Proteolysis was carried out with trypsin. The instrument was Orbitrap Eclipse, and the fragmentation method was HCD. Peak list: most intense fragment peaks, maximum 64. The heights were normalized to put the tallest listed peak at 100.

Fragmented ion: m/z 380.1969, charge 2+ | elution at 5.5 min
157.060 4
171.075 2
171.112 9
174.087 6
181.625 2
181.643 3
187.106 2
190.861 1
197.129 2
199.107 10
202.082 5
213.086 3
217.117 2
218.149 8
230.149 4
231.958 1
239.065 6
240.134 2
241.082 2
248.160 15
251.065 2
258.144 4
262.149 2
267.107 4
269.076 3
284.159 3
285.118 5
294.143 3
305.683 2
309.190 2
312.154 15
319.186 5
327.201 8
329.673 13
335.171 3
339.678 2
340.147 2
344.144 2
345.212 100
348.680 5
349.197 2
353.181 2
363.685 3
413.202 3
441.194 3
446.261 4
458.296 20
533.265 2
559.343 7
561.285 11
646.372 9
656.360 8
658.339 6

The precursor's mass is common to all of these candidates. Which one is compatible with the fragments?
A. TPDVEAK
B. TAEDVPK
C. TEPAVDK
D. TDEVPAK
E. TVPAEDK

Choice A, TPDVEAK. Match counts for b and y ions: 7 for A, 2 for B, 2 for C, 3 for D and 2 for E.

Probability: 95%
What each peak is: 218.15 -> y2; 446.26 -> y4; 561.29 -> y5; 658.34 -> y6; 329.67 -> y6 2+; 199.11 -> b2; 413.20 -> b4; 171.11 -> a2